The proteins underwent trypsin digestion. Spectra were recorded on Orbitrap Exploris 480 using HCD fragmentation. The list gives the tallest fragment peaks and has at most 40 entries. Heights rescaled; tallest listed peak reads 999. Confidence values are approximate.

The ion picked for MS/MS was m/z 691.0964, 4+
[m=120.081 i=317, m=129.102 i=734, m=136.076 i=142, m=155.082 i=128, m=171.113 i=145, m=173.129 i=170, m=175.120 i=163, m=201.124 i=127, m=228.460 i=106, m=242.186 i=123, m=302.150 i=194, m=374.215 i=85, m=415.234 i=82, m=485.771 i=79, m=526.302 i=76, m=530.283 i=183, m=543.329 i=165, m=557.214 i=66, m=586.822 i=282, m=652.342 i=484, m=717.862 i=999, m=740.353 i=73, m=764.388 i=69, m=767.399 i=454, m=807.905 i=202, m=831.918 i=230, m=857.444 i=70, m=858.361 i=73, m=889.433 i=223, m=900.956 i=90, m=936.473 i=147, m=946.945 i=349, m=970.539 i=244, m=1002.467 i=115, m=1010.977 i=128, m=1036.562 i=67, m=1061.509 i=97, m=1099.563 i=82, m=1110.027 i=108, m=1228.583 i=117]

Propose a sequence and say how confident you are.
KLPGFPTQDDEVMMLTERVAEAQR
Confidence: high

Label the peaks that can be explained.
- 175.120: y1
- 374.215: y3
- 415.234: y7 2+
- 530.283: y9 2+
- 586.822: y10 2+
- 652.342: y11 2+
- 717.862: y12 2+
- 767.399: y13 2+
- 831.918: y14 2+
- 889.433: y15 2+
- 946.945: y16 2+
- 1010.977: y17 2+
- 1061.509: y18 2+
- 1110.027: y19 2+
- 740.353: y19 3+
- 242.186: b2
- 543.329: b5
- 1228.583: b11
- 1002.467: y17-NH3 2+
- 526.302: b5-NH3
- 155.082: PG internal
- 171.113: VA internal
- 302.150: PGF internal
- 120.081: imm F

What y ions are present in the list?
y1, y3, y7, y9, y10, y11, y12, y13, y14, y15, y16, y17, y18 and y19.

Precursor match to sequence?
The calculated m/z is 691.0966, so the error is -0.4 ppm.